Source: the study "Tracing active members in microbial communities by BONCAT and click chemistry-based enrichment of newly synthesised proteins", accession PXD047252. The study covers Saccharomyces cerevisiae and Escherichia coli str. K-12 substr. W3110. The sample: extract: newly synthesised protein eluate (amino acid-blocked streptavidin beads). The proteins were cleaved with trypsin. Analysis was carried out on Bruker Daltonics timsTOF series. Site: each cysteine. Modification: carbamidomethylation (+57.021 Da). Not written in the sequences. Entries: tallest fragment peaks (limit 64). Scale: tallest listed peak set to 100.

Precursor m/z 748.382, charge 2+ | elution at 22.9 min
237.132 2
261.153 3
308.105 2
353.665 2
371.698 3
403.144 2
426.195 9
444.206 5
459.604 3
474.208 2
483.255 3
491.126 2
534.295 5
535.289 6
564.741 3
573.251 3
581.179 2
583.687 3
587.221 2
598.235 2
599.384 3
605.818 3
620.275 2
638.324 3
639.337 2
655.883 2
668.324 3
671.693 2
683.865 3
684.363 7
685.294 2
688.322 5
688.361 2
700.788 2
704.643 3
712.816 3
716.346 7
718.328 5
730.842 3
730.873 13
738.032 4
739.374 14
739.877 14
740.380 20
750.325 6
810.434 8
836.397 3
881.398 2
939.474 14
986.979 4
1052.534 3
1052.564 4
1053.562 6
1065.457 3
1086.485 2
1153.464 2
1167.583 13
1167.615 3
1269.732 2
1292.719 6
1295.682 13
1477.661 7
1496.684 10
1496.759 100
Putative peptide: EAKDLEYLNSSVK (confidence 99%)
Mods: none; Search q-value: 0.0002; Protein's organism: Escherichia coli; Order not fixed by the main ion series: Y7-L8, N9-K13
Assigned peaks: 426.20 b4-18, 444.21 b4, 534.30 y5, 639.34 y11-18^2, 668.32 b6-18, 683.87 y12^2, 739.37 precursor-18^2, 739.88 precursor-17^2, 740.38 precursor-17^2+i, 810.43 y7, 939.47 y8, 1052.56 y9, 1167.58 y10, 1295.68 y11